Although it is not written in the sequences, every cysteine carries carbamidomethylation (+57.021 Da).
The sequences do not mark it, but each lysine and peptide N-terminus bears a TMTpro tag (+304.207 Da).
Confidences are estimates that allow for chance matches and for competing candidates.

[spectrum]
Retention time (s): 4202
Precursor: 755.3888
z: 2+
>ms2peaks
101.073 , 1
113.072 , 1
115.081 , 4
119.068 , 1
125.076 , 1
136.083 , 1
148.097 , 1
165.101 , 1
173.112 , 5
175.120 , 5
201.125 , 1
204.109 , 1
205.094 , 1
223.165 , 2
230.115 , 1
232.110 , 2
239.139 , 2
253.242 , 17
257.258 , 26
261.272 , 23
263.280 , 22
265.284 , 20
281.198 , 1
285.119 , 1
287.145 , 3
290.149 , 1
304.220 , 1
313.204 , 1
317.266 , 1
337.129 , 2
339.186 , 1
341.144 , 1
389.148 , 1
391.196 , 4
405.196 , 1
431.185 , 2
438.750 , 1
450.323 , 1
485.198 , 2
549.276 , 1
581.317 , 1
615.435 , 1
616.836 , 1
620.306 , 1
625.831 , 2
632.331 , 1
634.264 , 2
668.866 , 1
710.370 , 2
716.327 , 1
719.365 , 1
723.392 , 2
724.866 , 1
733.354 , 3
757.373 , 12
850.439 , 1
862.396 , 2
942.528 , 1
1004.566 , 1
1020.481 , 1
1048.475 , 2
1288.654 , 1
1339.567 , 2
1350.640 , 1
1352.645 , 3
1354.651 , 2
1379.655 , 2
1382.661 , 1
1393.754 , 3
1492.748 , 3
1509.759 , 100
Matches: {"ITEEVQDTDR": "highly likely"}
Mods: only the fixed ones; Formula: C56[13C]7H105N15[15N]2O25; Bond coverage: 6 of 9; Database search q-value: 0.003
What each peak is: 175.120 = y1; 290.149 = y2; 391.196 = y3; 733.354 = y6; 862.396 = y7; 1004.566 = b6; 716.327 = y6-NH3; 101.073 = immonium Q

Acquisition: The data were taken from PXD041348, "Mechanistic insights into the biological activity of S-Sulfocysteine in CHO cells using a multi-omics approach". The specimen is from Cricetulus griseus. Proteolysis was carried out with trypsin. The instrument used was timsTOF Pro.